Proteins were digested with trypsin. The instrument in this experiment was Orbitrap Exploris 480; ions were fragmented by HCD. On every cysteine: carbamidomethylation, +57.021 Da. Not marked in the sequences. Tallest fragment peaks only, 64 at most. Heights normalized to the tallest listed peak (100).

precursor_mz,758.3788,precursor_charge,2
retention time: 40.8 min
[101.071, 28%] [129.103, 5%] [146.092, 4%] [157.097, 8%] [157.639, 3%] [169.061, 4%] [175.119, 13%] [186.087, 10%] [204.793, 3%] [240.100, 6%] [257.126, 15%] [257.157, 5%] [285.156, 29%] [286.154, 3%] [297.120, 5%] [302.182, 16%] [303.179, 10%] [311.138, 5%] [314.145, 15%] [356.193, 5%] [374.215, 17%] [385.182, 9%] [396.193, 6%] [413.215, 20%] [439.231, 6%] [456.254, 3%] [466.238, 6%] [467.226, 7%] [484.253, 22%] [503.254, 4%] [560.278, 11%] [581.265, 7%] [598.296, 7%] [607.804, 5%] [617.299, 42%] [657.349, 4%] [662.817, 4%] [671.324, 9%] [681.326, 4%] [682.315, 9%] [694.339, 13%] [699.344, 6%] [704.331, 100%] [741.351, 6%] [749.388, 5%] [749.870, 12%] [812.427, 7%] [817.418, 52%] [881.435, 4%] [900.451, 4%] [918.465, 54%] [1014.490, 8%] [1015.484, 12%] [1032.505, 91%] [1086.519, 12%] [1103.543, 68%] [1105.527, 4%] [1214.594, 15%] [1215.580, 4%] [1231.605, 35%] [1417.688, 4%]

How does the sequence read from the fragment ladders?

The precursor's neutral mass is 1514.743 Da, given m/z 758.3788 and charge 2+.

y-ion series, C-terminus onward, starting at 19.018 (water plus a proton):
y1 175.119: +156.101 = R
y2 303.179: +128.060 = Q
y3 374.215: +71.036 = A
y4 503.254: +129.039 = E
y5 560.278: +57.024 = G
y6 617.299: +57.021 = G
y7 704.331: +87.032 = S
y8 817.418: +113.087 = L/I
y9 918.465: +101.047 = T
y10 1032.505: +114.040 = N
y11 1103.543: +71.038 = A
y12 1231.605: +128.062 = Q
Whole peptide (MH+) minus the last y ion: 284.15 = possibly F + H, or Q + R (order not shown)

b series, N-terminal end first, starting from the mass of a proton (1.007):
b(n) 157.097: +156.090 = possibly R, or G + V (order not shown)
b(n) 285.156: +128.059 = Q
b(n) 413.215: +128.059 = Q
b(n) 484.253: +71.038 = A
b(n) 598.296: +114.043 = N
b(n) 699.344: +101.048 = T
b(n) 812.427: +113.083 = L/I

Partial sequence: {156.090}QQANTLSGGEAQR. Each L may be isoleucine.

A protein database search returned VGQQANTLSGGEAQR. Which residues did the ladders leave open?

156.090: VG, 156.090 by calculation
The peptide's calculated mass is 1514.744 Da.

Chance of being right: 0.99
Fragment assignments: immonium Q 101.071; a2 129.103; b2 157.097; y1 175.119; int GQ 186.087; int QQ 257.126; a3 257.157; b3 285.156; y2-NH3 286.154; y2 303.179; int GQQ 314.145; y3 374.215; int GQQA 385.182; b4-NH3 396.193; b4 413.215; a5 456.254; b5-H2O 466.238; b5-NH3 467.226; b5 484.253; y4 503.254; y5 560.278; b6-NH3 581.265; b6 598.296; y6 617.299; y13-H2O 2+ 671.324; b7-H2O 681.326; b7-NH3 682.315; b7 699.344; y7 704.331; p-NH3 2+ 749.870; b8 812.427; y8 817.418; y9-H2O 900.451; y9 918.465; y10-H2O 1014.490; y10-NH3 1015.484; y10 1032.505; y11-NH3 1086.519; y11 1103.543; y12 1231.605